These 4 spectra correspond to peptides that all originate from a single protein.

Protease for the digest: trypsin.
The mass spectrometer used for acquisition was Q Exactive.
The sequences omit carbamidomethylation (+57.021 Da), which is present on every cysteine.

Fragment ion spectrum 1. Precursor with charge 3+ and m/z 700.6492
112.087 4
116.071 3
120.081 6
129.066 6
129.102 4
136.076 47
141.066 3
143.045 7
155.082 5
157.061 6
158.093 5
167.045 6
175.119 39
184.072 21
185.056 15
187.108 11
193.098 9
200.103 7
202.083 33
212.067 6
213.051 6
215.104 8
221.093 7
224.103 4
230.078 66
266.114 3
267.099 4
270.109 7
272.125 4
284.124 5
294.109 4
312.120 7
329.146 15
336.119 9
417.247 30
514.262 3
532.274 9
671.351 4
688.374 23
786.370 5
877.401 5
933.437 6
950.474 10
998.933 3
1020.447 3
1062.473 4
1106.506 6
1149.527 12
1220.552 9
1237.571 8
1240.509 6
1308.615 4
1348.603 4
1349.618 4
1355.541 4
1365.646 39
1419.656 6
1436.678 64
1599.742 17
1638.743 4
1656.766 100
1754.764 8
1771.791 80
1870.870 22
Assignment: NDVDGYAGAASEFDRDLER 99%
Ions assigned: 175.119 y1, 417.247 y3, 532.274 y4, 688.374 y5, 950.474 y7, 1308.615 y11, 1365.646 y12, 1436.678 y13, 1599.742 y14, 1656.766 y15, 1771.791 y16, 1870.870 y17, 230.078 b2, 329.146 b3, 158.093 y1-NH3, 514.262 y4-H2O, 671.351 y5-NH3, 786.370 y6-NH3, 933.437 y7-NH3, 1149.527 y9-NH3, 1220.552 y10-NH3, 1419.656 y13-NH3, 1638.743 y15-H2O, 1754.764 y16-NH3, 877.401 y16-H2O++, 212.067 b2-H2O, 213.051 b2-NH3, 312.120 b3-NH3, 202.083 a2, 129.066 int AG, 187.108 int DV-CO, 193.098 int GY-CO, 200.103 int AGA, 215.104 int DV, 221.093 int GY, 272.125 int VDG, 336.119 int DGY, 112.087 imm R-NH3, 120.081 imm F, 136.076 imm Y

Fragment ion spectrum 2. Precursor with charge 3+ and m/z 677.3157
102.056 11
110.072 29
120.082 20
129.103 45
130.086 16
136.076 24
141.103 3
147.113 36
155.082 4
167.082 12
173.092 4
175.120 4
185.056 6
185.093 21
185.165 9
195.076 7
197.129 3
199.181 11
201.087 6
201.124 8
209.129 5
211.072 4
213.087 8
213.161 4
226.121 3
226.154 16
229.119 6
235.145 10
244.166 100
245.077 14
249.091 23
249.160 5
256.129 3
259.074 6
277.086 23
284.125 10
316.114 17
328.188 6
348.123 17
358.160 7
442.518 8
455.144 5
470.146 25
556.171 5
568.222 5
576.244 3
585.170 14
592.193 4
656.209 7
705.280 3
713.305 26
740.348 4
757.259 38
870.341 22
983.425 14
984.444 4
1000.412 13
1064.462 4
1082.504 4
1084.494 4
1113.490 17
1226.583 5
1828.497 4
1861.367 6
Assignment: M(+15.99)EAEDLVIITADHGCDPK 99%
Ions assigned: 147.113 y1, 244.166 y2, 576.244 y5, 713.305 y6, 1000.412 y9, 1113.490 y10, 1226.583 y11, 277.086 b2, 348.123 b3, 592.193 b5, 705.280 b6, 129.103 y1-H2O, 130.086 y1-NH3, 226.154 y2-H2O, 213.087 b2-CH4SO, 259.074 b2-H2O, 284.125 b3-CH4SO, 740.348 b7-CH4SO, 249.091 a2, 316.114 int AED, 328.188 int DLV, 358.160 int EDL, 470.146 int DHGC, 102.056 imm E, 110.072 imm H

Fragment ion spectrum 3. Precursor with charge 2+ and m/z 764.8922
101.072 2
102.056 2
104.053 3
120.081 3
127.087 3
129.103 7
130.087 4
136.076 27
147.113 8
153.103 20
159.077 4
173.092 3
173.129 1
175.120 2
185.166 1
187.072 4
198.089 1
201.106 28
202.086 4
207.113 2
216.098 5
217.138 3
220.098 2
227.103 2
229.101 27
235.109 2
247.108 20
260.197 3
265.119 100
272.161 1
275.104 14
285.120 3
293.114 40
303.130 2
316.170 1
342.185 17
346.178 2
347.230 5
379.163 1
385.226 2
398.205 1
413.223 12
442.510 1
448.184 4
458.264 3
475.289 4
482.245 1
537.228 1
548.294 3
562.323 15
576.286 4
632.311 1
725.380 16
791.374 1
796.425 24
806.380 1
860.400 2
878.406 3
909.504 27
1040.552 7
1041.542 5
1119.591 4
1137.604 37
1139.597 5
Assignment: EYVPMLAYSQSIK 99%
Ions assigned: 147.113 y1, 260.197 y2, 347.230 y3, 475.289 y4, 562.323 y5, 725.380 y6, 796.425 y7, 909.504 y8, 1040.552 y9, 1137.604 y10, 293.114 b2, 129.103 y1-H2O, 130.087 y1-NH3, 458.264 y4-NH3, 1119.591 y10-H2O, 275.104 b2-H2O, 102.056 a1, 265.119 a2, 198.089 int SQ-H2O, 201.106 int PM-CO, 207.113 int AY-CO, 216.098 int SQ, 229.101 int PM, 235.109 int AY, 285.120 int SQS-H2O, 303.130 int SQS, 316.170 int MLA, 342.185 int PML, 379.163 int YSQ, 413.223 int PMLA, 576.286 int PMLAY, 101.072 imm Q, 104.053 imm M, 136.076 imm Y

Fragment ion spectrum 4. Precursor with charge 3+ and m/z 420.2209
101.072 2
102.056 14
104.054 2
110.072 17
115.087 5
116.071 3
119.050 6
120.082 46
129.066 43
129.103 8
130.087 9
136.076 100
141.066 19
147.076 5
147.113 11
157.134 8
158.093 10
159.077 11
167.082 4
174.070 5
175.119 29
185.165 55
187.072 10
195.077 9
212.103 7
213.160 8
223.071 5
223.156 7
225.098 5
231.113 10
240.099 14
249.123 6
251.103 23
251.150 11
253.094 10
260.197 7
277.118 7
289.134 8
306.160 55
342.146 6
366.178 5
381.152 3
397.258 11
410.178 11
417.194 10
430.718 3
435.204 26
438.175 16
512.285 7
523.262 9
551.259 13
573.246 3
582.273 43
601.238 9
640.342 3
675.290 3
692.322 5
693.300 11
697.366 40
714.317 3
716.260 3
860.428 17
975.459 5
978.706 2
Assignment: VIADYGQDHIK 99%
Ions assigned: 147.113 y1, 260.197 y2, 397.258 y3, 512.285 y4, 640.342 y5, 697.366 y6, 860.428 y7, 430.718 y7++, 975.459 y8, 213.160 b2, 129.103 y1-H2O, 130.087 y1-NH3, 185.165 a2, 366.178 int DHI, 381.152 int QDH, 438.175 int GQDH, 101.072 imm Q, 110.072 imm H, 136.076 imm Y

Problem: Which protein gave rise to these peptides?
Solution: Phosphopentomutase (deoB, A0AAE6M909, Treponema phagedenis).

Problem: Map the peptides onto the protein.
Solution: VIADYGQDHIK (131-141), NDVDGYAGAASEFDRDLER (289-307), MEAEDLVIITADHGCDPK (312-329), EYVPMLAYSQSIK (338-350).

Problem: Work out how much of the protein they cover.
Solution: The peptides cover 61 of the 390 residues, i.e. 16%.